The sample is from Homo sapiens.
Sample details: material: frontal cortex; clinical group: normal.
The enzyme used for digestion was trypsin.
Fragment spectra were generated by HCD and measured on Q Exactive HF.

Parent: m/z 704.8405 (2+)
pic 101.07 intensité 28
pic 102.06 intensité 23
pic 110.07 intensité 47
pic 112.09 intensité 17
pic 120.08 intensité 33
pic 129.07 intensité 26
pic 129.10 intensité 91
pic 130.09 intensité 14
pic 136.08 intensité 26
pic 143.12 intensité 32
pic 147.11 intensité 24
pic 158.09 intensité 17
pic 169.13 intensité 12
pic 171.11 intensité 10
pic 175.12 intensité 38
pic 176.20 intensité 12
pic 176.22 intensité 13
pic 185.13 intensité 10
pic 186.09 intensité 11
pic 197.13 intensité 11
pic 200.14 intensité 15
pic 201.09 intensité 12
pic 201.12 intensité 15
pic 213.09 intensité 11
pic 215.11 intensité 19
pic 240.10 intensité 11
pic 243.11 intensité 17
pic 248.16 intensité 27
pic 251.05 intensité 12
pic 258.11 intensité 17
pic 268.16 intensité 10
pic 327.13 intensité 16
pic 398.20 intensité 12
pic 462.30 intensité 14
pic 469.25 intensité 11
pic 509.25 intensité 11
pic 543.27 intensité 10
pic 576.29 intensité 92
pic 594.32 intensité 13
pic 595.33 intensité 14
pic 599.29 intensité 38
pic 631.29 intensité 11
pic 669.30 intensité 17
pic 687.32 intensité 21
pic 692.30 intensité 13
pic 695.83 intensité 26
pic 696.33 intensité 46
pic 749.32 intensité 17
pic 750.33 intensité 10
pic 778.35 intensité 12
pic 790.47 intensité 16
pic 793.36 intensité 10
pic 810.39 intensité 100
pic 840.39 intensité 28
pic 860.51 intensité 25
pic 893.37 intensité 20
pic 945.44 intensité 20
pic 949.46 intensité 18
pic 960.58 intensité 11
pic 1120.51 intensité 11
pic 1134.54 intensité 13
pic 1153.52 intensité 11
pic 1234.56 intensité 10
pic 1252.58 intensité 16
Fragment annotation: {"101.07": "a2", "102.06": "imm(E)", "112.09": "imm(R-NH3)", "120.08": "imm(F)", "129.07": "b2", "136.08": "imm(Y)", "158.09": "y1-NH3", "175.12": "y1", "186.09": "internal GQ", "201.09": "internal AE", "215.11": "y2-NH3", "240.10": "b3-H2O", "258.11": "b3", "509.25": "y5", "576.29": "y11++", "599.29": "b6", "695.83": "p-H2O++", "696.33": "p-NH3++", "793.36": "y8-NH3", "810.39": "y8", "949.46": "y9-NH3", "1120.51": "b11", "1134.54": "y11-NH3", "1234.56": "b13"}
Best candidate: GAEGQRPGFGYGGR
Estimated confidence: 90%
Calculated monoisotopic mass: 1407.6644 Da
Precursor mass error: +1.5 ppm
Intensity explained: 47%
Bond coverage: 6 of 13
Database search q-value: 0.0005
Taxon: Homo sapiens
Order not shown by the fragments: G1-A2, G4-R6, P7-F9, G10-Y11